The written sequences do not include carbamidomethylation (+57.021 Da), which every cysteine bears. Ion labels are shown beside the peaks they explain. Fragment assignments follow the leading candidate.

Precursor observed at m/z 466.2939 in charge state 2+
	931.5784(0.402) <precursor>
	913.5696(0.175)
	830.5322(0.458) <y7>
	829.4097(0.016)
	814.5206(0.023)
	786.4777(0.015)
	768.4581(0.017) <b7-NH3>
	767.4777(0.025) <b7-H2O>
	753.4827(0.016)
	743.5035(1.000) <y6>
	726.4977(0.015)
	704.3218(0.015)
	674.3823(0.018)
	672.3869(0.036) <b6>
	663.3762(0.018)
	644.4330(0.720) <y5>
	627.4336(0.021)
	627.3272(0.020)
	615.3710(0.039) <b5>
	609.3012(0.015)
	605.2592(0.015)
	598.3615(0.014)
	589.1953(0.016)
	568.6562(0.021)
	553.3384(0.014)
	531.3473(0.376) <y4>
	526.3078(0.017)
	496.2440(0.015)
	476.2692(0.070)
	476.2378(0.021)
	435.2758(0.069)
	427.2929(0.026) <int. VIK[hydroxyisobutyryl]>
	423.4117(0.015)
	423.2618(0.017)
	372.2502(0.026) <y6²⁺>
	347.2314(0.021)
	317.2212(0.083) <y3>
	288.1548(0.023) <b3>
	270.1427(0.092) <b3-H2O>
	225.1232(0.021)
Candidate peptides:
1. TSVIK[hydroxyisobutyryl]GIK 90%
Calculated monoisotopic mass: 930.5750 Da
Mass error: -1.9 ppm
Explained intensity: 82%
Bond coverage: 6 of 7

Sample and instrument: Taxon: Mus musculus. The sample: material: kidney. Protease used: trypsin. The measurements were made on timsTOF Pro. The software merged each recognised isotope cluster into one peak at charge 1.